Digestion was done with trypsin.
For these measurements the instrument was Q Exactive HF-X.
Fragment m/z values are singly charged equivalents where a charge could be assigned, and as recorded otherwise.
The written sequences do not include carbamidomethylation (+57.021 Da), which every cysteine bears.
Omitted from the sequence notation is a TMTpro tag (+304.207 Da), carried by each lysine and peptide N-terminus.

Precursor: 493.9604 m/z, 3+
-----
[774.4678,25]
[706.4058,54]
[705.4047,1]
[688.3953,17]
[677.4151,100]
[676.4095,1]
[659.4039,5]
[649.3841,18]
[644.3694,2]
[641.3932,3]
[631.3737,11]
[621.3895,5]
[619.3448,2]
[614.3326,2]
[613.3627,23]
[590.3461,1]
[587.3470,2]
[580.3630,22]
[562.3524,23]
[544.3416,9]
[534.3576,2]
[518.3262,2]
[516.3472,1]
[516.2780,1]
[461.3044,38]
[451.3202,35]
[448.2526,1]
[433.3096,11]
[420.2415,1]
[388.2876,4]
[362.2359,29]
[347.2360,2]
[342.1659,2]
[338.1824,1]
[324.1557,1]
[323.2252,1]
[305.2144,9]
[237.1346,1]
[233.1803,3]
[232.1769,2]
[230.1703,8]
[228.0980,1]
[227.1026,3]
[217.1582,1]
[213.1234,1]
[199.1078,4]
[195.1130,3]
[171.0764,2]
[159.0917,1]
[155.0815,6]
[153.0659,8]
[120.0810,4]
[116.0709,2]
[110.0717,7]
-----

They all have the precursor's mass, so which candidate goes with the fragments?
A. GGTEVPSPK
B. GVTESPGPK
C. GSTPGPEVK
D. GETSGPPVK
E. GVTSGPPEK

E, namely GVTSGPPEK. Number of matched b and y ions: 2 for A, 4 for B, 2 for C, 2 for D and 9 for E.

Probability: 0.99
Identified fragments:
677.4151,y3
706.4058,b5
461.3044,b2
451.3202,y1
362.2359,b1
774.4678,y4
562.3524,b3
580.3630,y2
649.3841,b4
688.3953,b5-H2O
433.3096,a2
631.3737,b4-H2O
544.3416,b3-H2O
305.2144,cleaved tag
155.0815,internal GP
621.3895,a4
659.4039,y3-H2O
199.1078,internal PE-CO
195.1130,internal PP
227.1026,internal PE
534.3576,a3
324.1557,internal PPE